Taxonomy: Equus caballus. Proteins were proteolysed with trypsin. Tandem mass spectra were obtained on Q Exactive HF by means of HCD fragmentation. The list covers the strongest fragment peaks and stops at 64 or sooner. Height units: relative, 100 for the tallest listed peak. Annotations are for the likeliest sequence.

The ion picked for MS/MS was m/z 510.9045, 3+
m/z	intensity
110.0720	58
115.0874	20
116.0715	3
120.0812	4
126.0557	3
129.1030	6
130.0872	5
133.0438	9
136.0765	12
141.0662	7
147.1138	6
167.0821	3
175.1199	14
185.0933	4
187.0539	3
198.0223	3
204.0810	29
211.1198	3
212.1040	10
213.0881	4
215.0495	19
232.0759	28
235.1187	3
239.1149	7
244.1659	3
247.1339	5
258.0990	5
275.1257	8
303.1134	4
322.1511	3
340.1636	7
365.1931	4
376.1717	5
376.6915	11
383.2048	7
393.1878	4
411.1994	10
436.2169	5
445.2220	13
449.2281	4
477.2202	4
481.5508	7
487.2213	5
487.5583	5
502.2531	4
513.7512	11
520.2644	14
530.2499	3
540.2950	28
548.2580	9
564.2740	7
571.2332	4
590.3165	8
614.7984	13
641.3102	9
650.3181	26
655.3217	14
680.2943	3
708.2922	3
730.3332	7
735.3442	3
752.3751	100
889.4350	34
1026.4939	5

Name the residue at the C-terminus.
R = arginine.

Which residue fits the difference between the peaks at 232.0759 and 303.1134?
Gap of 71.0375 observed, consistent with residue mass 71.0371 for alanine (A).

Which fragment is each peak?
175.1199 → y1 +R
540.2950 → y4 +FFA
655.3217 → y5 +D
752.3751 → y6 +P
376.6915 → y6++
889.4350 → y7 +H
445.2220 → y7++
1026.4939 → y8 +H
513.7512 → y8++
564.2740 → y9++ +T
614.7984 → y10++ +T
650.3181 → y11++ +A
730.3332 → y12++ +C(cam)
487.2213 → y12+++
232.0759 → b2 +AC(cam)
303.1134 → b3 +A
735.3442 → y6-NH3
436.2169 → y7-H2O++
641.3102 → y11-H2O++
204.0810 → a2
185.0933 → int. PD-CO
211.1198 → int. TH-CO
213.0881 → int. PD
235.1187 → int. HP
239.1149 → int. TH
275.1257 → int. HH
322.1511 → int. TTH-H2O
340.1636 → int. TTH
376.1717 → int. THH
411.1994 → int. ATTH
477.2202 → int. TTHH
110.0720 → imm H
120.0812 → imm F
133.0438 → imm C(cam)
487.5583 → y12+++ iso1

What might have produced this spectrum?
#1 AC(cam)ATTHHPDFFAR (99%)